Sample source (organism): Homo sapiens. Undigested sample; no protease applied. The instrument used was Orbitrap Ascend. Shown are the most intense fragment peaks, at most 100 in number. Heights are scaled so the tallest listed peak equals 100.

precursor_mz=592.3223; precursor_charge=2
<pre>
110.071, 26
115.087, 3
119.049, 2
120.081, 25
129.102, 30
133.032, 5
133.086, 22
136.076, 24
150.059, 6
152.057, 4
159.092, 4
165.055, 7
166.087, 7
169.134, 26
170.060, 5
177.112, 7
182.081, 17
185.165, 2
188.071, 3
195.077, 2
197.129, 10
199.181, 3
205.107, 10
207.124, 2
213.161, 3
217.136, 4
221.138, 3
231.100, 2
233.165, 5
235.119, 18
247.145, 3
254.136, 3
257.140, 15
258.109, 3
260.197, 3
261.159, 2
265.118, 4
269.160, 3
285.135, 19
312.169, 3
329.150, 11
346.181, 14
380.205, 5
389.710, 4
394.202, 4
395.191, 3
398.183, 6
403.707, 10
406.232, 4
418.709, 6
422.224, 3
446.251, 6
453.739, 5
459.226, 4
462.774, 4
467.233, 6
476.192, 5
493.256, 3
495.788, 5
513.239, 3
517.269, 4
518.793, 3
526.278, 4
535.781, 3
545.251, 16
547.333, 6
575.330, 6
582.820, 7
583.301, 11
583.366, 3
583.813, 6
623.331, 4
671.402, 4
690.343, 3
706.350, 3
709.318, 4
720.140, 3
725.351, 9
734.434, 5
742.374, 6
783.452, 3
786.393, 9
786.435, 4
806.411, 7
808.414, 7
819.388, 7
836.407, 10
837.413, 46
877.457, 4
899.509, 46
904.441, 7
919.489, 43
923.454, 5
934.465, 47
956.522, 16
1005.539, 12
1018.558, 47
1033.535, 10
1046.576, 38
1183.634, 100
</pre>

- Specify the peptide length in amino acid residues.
  A total of 9 residues.

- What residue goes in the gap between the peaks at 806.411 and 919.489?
  With a residue mass of 113.084, leucine or isoleucine (L/I) matches the gap of 113.078.

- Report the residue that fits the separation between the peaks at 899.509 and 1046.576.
  The distance between the peaks is 147.067, which fits the residue mass of phenylalanine (F), 147.068.

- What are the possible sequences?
  HFLDRHLVF, firm

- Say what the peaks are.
  110.071 is Imm-H, 120.081 is Imm-F, 166.087 is y1+, 247.145 is y2-H2O+, 257.140 is a2+, 285.135 is b2+, 380.205 is b3-H2O+, 395.191 is b6-NH3++, 403.707 is b6++, 583.813 is precursor-NH3++, 671.402 is y5+, 806.411 is b6+, 899.509 is y7+, 919.489 is b7+, 1018.558 is b8+, 1046.576 is y8+, 1183.634 is precursor+

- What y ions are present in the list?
  y1, y5, y7 and y8.

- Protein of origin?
  Eukaryotic translation initiation factor 3 subunit E (EIF3E, P60228), residues 12 to 20.

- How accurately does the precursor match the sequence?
  From the calculated m/z, 592.3222, an error of +0.2 ppm follows.